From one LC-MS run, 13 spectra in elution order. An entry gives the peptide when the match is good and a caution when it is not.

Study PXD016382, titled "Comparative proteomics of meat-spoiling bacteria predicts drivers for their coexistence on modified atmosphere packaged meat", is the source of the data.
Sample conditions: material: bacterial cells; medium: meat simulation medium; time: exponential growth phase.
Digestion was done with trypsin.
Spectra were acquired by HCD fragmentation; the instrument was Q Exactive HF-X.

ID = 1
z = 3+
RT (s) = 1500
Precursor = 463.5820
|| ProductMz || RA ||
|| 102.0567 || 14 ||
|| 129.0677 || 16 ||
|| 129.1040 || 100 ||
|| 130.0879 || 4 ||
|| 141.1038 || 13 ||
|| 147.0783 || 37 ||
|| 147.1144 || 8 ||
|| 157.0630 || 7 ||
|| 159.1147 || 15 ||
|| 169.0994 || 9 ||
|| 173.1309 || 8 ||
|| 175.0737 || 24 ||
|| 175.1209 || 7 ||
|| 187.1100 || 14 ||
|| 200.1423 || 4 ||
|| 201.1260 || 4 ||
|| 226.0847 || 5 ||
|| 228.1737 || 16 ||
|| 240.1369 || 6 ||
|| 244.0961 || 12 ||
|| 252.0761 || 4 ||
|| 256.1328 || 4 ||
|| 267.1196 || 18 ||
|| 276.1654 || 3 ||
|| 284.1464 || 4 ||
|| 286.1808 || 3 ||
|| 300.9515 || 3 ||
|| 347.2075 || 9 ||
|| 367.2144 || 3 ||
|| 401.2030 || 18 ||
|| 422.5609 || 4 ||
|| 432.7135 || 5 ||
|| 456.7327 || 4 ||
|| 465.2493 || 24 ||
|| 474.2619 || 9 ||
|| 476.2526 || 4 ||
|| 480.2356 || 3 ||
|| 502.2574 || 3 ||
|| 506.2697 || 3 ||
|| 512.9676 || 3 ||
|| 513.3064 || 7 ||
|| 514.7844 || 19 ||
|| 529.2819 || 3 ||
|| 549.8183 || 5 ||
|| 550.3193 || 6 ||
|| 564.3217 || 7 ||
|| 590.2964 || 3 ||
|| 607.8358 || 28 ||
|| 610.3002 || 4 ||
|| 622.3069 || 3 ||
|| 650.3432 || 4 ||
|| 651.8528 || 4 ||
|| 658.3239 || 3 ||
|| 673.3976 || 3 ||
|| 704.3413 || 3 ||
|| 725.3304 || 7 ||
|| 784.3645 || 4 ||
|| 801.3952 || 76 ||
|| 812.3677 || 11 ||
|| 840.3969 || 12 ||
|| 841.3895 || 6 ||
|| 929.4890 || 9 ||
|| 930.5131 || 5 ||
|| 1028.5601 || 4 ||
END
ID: no reliable match

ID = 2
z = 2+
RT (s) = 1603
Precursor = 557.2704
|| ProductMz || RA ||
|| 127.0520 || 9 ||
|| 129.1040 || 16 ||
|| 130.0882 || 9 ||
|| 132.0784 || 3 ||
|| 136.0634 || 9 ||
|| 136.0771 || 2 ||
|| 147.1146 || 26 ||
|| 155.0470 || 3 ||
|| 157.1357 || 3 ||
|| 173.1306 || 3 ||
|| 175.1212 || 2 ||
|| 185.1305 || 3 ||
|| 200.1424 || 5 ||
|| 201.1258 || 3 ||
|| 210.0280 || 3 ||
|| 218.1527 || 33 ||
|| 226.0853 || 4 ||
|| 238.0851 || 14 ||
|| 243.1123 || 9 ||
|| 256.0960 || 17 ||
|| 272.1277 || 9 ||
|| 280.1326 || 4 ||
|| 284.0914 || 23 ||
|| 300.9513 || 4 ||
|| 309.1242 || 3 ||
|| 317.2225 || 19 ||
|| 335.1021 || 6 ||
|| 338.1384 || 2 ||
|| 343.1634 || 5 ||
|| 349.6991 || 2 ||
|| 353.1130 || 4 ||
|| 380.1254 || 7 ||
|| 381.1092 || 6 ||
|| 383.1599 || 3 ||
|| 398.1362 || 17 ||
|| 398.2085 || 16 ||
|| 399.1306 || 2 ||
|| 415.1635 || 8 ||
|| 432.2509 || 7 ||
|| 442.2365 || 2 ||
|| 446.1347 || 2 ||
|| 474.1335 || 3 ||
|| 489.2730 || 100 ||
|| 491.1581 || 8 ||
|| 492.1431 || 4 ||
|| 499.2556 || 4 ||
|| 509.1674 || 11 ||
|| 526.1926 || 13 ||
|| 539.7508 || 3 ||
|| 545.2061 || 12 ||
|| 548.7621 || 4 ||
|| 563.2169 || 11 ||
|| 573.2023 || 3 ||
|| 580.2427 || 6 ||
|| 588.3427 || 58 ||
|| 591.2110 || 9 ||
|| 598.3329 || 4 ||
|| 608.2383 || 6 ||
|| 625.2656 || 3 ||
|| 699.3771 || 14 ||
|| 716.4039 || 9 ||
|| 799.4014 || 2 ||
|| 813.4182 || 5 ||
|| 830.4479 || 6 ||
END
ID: unknown

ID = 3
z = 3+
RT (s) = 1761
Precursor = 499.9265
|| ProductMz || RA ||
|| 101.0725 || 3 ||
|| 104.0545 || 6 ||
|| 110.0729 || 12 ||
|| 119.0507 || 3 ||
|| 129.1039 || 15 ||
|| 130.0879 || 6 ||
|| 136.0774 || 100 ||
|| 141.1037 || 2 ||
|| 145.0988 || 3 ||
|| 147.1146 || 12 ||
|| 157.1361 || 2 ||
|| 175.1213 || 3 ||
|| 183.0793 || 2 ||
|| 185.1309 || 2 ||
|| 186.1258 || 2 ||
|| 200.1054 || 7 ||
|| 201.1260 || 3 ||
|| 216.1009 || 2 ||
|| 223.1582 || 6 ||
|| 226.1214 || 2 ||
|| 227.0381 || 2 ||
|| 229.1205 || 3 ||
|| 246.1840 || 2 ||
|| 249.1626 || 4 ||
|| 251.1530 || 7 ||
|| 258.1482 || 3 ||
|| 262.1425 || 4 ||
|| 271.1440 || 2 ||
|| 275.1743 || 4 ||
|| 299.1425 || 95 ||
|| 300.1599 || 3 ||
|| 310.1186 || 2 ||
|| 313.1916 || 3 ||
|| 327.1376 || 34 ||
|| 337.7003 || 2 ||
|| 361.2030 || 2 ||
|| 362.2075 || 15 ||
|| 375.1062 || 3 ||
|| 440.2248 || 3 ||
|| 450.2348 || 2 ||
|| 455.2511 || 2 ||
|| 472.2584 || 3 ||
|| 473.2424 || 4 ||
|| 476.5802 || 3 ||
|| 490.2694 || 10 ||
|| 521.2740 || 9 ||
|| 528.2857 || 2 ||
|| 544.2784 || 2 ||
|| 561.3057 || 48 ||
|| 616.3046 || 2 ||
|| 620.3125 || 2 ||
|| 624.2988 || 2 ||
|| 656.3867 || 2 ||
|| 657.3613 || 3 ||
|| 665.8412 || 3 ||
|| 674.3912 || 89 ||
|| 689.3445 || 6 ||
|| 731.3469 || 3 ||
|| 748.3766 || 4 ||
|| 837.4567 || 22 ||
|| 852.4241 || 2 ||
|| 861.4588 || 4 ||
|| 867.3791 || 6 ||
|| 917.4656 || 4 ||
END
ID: not identified

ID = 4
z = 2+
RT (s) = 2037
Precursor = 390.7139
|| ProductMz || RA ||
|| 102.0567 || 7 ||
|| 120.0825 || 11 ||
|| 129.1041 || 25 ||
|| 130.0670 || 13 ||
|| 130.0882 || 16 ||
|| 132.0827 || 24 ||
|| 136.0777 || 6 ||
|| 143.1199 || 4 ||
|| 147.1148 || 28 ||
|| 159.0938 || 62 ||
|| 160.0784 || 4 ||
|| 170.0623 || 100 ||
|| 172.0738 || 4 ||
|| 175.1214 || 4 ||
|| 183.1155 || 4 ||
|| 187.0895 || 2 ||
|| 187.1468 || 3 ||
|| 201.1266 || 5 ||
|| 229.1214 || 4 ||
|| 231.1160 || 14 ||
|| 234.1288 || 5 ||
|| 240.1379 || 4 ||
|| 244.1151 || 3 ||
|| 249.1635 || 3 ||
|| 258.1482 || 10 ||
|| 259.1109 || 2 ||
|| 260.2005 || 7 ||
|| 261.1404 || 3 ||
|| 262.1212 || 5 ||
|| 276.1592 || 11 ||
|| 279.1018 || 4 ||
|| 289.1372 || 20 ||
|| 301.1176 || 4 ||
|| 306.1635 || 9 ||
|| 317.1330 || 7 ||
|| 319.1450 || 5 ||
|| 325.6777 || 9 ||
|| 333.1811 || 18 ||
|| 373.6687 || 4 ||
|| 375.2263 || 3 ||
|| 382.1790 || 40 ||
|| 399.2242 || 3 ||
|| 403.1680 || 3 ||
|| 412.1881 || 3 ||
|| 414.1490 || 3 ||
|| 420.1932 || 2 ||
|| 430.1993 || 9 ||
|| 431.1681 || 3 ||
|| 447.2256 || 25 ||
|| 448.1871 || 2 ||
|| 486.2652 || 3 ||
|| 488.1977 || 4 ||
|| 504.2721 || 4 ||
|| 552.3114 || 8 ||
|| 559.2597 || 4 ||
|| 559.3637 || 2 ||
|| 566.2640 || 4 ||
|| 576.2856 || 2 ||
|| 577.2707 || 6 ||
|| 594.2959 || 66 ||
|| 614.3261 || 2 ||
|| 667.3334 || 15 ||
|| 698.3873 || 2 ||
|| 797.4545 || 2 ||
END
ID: unknown

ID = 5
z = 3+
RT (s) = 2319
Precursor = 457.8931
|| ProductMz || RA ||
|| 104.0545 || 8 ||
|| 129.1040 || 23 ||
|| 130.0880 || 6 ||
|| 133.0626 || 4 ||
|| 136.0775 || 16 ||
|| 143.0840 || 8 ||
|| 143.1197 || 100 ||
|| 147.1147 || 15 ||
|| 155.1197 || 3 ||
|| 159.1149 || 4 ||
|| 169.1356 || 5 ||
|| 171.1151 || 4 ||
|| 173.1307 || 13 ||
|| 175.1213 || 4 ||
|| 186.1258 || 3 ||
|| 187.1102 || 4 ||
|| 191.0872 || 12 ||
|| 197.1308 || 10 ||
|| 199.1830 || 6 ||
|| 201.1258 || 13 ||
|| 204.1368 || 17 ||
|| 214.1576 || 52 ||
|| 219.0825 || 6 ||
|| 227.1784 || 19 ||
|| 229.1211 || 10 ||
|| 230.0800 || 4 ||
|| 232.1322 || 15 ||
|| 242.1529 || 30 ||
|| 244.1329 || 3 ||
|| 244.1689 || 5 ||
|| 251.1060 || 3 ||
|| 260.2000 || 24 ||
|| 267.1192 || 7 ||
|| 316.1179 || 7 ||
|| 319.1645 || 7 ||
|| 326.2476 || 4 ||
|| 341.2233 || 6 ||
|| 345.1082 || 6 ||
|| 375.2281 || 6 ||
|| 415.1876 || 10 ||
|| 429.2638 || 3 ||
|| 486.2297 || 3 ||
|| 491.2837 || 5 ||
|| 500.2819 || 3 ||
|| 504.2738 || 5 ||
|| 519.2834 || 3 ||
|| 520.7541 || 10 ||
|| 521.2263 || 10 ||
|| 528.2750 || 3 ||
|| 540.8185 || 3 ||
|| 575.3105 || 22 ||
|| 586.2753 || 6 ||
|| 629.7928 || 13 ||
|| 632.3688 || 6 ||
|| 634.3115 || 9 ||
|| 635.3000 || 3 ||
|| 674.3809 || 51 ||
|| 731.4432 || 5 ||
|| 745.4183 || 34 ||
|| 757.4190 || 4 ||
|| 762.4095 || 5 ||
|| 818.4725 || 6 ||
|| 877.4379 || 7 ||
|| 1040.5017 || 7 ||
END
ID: unassigned

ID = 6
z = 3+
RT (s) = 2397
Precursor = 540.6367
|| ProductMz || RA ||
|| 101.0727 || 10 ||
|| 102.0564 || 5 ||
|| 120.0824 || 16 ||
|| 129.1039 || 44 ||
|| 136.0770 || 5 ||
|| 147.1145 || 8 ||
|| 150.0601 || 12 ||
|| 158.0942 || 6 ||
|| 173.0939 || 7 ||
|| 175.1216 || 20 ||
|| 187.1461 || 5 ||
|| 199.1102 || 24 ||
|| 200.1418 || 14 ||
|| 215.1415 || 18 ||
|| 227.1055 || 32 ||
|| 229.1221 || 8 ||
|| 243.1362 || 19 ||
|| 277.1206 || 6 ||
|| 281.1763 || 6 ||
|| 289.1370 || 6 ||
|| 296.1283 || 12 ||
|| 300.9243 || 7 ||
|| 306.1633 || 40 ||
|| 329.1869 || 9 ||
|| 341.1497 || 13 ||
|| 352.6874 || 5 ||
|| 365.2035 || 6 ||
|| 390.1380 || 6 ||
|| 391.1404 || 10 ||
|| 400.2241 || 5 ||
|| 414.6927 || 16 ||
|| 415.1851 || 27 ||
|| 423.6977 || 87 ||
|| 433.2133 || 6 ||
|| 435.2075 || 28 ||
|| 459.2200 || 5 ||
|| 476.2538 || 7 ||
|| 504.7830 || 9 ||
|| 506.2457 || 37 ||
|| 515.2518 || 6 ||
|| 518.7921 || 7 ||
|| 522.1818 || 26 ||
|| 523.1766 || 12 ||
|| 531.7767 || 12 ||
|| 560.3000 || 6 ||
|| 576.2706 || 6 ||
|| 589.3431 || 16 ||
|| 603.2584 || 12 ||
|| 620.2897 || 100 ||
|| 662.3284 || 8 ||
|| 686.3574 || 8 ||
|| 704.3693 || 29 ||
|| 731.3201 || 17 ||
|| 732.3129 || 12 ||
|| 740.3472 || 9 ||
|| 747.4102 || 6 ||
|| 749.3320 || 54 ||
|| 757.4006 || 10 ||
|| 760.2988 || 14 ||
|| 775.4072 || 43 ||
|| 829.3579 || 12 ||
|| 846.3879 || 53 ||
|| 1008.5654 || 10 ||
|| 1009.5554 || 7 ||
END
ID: none found

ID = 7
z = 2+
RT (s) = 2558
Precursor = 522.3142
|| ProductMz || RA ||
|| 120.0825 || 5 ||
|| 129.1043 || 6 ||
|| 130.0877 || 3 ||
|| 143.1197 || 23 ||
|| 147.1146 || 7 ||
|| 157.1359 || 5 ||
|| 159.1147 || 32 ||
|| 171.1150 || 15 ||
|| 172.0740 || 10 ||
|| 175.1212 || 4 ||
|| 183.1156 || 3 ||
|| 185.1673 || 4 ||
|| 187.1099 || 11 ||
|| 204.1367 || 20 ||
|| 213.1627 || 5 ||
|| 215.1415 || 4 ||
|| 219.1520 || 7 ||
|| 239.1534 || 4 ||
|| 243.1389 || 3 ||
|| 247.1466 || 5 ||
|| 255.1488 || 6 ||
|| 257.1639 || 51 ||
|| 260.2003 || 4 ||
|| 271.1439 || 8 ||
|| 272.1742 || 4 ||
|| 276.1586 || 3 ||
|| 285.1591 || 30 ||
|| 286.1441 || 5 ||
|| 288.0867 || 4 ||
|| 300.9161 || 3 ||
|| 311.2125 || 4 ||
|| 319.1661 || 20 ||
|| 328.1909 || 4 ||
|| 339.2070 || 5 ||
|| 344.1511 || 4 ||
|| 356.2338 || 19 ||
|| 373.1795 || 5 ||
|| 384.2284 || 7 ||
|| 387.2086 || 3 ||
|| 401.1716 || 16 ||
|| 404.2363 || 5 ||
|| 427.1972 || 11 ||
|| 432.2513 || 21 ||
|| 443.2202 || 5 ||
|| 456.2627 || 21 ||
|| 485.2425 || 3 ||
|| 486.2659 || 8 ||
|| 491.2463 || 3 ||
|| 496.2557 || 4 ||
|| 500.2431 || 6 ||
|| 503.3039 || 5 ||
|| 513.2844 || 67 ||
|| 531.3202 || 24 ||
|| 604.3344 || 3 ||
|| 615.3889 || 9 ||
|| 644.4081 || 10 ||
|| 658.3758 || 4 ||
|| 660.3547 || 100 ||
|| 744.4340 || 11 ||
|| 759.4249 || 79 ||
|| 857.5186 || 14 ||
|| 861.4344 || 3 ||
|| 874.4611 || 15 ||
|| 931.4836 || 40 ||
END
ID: SVIENAGIIK (medium, 80%)
Matched peaks: 129.10 = y1-H2O | 130.09 = y1-NH3 | 147.11 = y1 | 159.11 = a2 | 187.11 = b2 | 260.20 = y2 | 615.39 = y6 | 744.43 = y7 | 857.52 = y8
Likely also present: LGDDIVIDGK (2+, m/z 522.79): 171.12 = b2 | 204.14 = y2 | 286.14 = b3 | 319.17 = y3 | 401.17 = b4 | 432.25 = y4 | 531.32 = y5 | 644.41 = y6 | 874.46 = y8 | 931.48 = y9

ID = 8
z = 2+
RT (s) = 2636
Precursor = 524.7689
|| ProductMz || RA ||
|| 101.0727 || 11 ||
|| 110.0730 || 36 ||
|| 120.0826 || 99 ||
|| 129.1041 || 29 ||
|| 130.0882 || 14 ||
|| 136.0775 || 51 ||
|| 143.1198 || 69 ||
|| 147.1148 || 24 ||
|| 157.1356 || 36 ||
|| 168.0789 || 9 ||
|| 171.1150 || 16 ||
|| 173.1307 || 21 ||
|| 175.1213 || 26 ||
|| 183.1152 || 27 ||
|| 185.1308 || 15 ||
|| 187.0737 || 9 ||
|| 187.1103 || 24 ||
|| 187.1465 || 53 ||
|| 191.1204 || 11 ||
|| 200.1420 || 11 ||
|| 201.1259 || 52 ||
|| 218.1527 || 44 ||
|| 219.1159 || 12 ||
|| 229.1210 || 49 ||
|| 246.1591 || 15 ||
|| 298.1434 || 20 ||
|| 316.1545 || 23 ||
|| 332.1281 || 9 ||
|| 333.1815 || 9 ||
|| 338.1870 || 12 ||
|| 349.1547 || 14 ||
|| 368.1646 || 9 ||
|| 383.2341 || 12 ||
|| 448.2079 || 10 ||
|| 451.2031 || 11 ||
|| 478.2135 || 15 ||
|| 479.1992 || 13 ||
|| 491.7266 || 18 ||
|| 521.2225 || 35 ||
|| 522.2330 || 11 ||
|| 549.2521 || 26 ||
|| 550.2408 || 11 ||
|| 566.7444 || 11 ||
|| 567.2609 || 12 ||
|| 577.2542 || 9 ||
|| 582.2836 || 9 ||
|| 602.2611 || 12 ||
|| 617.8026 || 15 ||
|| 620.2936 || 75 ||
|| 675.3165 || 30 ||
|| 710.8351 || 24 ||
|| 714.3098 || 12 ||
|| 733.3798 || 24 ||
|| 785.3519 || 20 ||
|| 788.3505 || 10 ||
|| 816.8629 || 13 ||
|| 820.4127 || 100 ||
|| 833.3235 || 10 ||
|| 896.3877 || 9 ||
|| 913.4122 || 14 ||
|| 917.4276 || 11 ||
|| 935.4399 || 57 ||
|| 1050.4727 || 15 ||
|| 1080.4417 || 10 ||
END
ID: IDSLTDEQK (fairly high, 90%)
Monoisotopic mass: 1047.5084 Da
Bond coverage: 5 of 8
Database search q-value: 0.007
From protein: ABC transporter domain-containing protein (RAK27_01155, A0AAW9JU97)
Matched peaks: 101.07 = Imm-Q | 129.10 = y1-H2O | 130.09 = y1-NH3 | 147.11 = y1 | 201.13 = a2 | 229.12 = b2 | 298.14 = b3-H2O | 316.15 = b3 | 620.29 = y5 | 733.38 = y6 | 820.41 = y7 | 917.43 = y8-H2O | 935.44 = y8

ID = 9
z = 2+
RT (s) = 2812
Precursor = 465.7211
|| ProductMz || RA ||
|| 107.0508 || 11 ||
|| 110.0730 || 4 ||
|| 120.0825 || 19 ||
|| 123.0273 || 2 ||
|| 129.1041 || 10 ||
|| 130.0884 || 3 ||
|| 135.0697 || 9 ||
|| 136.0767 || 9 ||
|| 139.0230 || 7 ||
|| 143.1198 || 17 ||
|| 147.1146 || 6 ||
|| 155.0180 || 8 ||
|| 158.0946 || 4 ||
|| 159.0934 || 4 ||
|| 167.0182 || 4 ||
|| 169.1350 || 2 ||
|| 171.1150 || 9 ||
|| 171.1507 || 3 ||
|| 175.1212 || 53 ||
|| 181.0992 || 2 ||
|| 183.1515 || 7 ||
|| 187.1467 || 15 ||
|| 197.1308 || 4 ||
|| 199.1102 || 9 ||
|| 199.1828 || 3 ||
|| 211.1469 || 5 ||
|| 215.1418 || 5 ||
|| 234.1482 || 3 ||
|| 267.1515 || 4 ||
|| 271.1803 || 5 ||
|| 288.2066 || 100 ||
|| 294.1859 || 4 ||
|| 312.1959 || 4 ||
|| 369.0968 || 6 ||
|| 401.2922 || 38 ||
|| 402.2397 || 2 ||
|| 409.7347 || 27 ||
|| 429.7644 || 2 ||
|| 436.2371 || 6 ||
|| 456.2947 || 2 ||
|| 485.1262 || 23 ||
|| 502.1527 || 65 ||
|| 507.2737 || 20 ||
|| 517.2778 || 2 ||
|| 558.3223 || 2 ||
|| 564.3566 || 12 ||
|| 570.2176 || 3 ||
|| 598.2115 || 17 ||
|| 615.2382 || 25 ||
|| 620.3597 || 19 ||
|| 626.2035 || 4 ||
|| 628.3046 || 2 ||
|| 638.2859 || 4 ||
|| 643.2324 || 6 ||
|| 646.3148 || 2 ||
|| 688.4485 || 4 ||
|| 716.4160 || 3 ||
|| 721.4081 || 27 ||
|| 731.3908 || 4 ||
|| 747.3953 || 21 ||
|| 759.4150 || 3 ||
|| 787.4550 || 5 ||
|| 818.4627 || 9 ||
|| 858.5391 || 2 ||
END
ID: [Acetyl]-NQEDLNR (low, 40%)
Matched peaks: 158.09 = y1-NH3 | 175.12 = y1 | 402.24 = y3 | 517.28 = y4 | 628.30 = y5-H2O | 646.31 = y5

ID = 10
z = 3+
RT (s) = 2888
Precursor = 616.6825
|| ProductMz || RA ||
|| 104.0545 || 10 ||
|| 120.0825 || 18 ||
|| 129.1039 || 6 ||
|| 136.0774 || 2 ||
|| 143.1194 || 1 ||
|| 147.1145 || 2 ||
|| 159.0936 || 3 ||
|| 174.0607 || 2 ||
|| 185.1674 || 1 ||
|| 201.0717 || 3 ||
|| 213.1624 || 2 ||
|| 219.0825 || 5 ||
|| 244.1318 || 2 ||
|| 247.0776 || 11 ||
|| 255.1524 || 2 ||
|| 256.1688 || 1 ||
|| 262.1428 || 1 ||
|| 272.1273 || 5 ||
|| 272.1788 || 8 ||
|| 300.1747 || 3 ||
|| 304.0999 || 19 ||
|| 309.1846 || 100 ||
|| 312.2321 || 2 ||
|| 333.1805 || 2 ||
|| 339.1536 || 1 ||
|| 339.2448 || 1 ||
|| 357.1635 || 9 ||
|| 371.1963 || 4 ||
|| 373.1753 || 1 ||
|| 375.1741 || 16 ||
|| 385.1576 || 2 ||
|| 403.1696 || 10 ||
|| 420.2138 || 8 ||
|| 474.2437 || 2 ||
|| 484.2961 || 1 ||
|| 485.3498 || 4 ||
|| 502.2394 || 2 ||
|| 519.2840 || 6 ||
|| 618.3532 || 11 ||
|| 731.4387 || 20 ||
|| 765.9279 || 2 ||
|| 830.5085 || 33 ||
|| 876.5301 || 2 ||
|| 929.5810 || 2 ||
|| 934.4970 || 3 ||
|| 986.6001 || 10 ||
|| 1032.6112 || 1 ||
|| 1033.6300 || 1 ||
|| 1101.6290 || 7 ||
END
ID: unidentified

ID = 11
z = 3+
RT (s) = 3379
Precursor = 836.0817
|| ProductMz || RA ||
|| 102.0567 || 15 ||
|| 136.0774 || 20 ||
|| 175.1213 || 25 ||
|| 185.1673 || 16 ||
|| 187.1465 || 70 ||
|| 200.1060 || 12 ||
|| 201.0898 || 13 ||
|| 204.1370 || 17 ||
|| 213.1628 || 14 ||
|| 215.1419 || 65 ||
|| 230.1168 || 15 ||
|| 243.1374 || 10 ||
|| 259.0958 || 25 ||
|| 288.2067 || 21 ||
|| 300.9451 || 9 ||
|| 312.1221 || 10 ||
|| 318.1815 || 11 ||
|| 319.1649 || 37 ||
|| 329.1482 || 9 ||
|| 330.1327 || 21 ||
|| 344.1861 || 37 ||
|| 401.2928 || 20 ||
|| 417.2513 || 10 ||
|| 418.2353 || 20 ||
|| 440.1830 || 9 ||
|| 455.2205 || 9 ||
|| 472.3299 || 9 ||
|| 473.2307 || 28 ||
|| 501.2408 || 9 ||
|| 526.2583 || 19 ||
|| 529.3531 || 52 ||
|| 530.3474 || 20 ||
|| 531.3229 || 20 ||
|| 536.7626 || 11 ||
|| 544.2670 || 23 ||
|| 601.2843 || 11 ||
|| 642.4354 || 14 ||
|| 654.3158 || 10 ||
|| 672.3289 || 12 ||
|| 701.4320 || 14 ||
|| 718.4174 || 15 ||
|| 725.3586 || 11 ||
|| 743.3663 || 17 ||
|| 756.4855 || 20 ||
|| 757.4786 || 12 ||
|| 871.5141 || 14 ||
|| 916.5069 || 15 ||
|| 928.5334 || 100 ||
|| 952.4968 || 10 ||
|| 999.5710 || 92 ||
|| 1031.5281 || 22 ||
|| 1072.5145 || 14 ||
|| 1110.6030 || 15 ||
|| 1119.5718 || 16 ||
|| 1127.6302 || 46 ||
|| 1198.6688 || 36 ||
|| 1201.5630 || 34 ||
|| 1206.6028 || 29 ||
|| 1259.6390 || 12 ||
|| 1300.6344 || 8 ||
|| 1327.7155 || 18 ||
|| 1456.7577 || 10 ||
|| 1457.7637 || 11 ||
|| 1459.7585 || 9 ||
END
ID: unknown

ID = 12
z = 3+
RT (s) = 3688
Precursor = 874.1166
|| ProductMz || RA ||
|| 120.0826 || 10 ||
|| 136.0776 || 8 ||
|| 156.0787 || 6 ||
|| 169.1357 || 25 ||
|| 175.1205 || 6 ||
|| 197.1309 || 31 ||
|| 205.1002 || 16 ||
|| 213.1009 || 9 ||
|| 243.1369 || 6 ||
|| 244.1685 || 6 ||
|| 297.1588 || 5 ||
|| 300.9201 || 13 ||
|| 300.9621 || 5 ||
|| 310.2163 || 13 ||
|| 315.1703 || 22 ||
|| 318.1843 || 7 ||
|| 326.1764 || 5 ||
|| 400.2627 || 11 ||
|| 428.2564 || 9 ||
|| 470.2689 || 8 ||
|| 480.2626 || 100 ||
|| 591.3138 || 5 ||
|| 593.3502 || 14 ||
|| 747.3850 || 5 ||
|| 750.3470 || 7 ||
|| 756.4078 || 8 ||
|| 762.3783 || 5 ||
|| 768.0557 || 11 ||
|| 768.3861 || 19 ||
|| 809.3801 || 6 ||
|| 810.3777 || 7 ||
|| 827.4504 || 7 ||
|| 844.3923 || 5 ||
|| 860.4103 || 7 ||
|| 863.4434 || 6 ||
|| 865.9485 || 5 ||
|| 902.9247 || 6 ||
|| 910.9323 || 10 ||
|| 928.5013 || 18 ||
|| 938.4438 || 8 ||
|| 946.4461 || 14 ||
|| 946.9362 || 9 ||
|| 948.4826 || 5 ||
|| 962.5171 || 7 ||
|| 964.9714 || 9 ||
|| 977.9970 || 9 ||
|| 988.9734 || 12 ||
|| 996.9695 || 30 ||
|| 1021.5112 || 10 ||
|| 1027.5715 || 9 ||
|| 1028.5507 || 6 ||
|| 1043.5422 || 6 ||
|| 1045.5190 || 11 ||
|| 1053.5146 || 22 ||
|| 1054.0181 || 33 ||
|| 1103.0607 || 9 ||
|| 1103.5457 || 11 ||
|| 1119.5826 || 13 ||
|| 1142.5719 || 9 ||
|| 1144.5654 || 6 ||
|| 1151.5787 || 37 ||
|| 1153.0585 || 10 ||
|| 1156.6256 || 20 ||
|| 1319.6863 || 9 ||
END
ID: unknown

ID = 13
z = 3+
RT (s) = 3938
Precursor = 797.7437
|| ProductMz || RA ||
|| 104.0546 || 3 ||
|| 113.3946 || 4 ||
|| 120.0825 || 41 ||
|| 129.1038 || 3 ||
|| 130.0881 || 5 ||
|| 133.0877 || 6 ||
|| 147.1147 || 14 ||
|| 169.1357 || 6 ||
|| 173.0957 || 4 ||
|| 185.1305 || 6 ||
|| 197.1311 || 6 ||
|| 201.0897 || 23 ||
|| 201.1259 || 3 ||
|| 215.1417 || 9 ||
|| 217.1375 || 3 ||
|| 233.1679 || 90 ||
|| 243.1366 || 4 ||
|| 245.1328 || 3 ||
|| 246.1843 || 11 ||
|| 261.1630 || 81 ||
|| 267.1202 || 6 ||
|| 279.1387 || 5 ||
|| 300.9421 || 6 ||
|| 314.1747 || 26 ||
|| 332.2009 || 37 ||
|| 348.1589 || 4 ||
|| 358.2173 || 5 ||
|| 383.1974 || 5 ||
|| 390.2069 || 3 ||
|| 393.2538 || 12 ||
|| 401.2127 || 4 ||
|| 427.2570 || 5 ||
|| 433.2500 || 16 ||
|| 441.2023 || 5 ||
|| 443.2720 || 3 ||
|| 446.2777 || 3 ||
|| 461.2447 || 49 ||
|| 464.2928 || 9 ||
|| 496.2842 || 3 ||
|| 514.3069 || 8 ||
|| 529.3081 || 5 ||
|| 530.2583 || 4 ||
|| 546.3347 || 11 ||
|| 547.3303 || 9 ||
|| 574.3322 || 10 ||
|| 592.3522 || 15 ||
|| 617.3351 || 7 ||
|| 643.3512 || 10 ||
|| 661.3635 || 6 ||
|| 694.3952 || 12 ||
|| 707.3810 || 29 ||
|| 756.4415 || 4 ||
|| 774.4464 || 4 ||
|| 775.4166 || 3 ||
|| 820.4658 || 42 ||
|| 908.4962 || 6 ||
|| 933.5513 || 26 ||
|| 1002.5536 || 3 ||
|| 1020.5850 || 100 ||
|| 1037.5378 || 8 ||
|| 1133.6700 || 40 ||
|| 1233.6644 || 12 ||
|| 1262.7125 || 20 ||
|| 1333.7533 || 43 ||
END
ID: no peptide assigned